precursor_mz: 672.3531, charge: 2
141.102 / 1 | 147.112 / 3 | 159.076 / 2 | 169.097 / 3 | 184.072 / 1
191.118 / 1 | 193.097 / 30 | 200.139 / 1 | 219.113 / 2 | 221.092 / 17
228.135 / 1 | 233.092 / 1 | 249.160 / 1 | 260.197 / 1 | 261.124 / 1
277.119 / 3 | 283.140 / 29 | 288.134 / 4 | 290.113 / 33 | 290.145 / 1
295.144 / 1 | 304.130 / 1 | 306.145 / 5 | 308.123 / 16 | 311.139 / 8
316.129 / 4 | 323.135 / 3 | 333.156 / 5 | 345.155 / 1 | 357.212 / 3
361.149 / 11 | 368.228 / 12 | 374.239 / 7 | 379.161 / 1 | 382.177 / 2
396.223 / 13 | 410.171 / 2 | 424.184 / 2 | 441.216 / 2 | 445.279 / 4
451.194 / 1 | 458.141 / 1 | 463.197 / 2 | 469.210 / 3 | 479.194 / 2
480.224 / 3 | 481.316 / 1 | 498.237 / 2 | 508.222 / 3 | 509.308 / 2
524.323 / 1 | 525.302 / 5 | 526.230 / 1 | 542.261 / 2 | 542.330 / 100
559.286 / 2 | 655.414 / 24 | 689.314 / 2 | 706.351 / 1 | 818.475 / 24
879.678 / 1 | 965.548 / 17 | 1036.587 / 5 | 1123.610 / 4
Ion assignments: 147.112 [y1 +K], 260.197 [y2 +I], 374.239 [y3 +N], 445.279 [y4 +A], 542.330 [y5 +P], 655.414 [y6 +I], 818.475 [y7 +Y], 965.548 [y8 +F], 1036.587 [y9 +A], 1123.610 [y10 +S], 221.092 [b2 +GY], 308.123 [b3 +S], 379.161 [b4 +A], 526.230 [b5 +F], 357.212 [y3-NH3], 525.302 [y5-NH3], 290.113 [b3-H2O], 361.149 [b4-H2O], 508.222 [b5-H2O], 193.097 [a2], 498.237 [a5], 141.102 [internal-PA-CO], 159.076 [internal-SA], 169.097 [internal-PA], 191.118 [internal-AF-CO], 200.139 [internal-NI-CO], 219.113 [internal-AF], 228.135 [internal-NI], 283.140 [internal-PAN], 288.134 [internal-SAF-H2O], 306.145 [internal-SAF], 311.139 [internal-FY], 382.177 [internal-AFY], 396.223 [internal-IPAN], 469.210 [internal-YSAF]
Top candidate: GYSAFYIPANIK
Confidence: confident, 99%
Close rivals: none close
PTMs: none
Elemental formula: C65H94N14O17
Error: -0.4 ppm
Bonds covered: 10 of 11
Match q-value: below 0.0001
Source protein: SPOR domain-containing protein (B9G79_02770, A0A1Z3N5A6)
Residues: 222-233
Protein's organism: Bdellovibrio bacteriovorus
Stretches of unproven order: G1-Y2

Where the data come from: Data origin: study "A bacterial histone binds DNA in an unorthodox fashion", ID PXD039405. Experimental condition: organism: Bdellovibrio bacteriovorus; material: cells; extract: whole cell extract; method: Q Exactive, HCD, 120 min gradient. Proteins were digested with trypsin. Fragmentation used: HCD.